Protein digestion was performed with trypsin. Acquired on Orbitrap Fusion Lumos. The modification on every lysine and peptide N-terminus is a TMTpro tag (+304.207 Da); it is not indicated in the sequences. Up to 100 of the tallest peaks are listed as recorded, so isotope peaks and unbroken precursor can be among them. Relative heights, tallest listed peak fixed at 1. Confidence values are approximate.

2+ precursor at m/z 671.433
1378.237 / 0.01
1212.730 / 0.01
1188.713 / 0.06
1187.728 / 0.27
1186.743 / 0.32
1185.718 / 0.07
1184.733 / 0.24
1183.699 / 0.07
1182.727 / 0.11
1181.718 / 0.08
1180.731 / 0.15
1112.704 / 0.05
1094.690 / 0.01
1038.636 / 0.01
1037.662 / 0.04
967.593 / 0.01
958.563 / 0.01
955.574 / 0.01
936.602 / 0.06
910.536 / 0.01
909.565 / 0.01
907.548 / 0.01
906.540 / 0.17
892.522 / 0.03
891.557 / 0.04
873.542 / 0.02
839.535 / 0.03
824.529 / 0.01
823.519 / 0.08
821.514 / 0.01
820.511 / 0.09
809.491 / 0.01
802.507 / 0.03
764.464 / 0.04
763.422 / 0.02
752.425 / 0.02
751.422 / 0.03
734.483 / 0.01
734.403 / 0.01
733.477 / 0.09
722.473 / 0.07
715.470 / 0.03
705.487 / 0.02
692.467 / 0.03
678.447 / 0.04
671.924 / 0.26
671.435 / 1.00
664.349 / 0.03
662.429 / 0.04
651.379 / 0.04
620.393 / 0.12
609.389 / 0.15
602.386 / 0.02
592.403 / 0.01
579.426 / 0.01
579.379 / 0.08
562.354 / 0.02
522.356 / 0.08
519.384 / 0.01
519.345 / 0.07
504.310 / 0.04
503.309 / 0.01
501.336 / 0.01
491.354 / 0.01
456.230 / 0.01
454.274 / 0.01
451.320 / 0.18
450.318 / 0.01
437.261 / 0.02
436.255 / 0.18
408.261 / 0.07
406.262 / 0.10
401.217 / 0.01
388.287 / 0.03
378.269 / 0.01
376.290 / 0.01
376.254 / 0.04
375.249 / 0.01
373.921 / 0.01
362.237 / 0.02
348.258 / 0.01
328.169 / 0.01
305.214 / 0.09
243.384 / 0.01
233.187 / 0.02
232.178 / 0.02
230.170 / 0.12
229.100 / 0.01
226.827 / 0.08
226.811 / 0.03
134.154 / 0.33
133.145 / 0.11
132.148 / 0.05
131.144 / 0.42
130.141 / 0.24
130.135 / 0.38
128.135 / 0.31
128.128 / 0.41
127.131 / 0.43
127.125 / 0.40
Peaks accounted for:
451.32  y1
522.36  y2
609.39  y3
722.47  y4
823.52  y5
936.60  y6
406.26  b1
519.35  b2
620.39  b3
733.48  b4
820.51  b5
501.34  b2-H2O
602.39  b3-H2O
715.47  b4-H2O
873.54  b6-H2O
378.27  a1
491.35  a2
592.40  a3
705.49  a4
662.43  precursor-H2O++
671.44  precursor++
305.21  whole tag
127.13  reporter
127.13  reporter
128.13  reporter
128.14  reporter
130.14  reporter
130.14  reporter
131.14  reporter
132.15  reporter
133.15  reporter
134.15  reporter
734.48  b4 13C
821.51  b5 13C
824.53  y5 13C
Best candidate: TLTLSAK
ID confidence: 99%
Modifications: only the fixed ones
Formula: C48[13C]14H110N10[15N]4O17
Bond coverage: 6 of 6
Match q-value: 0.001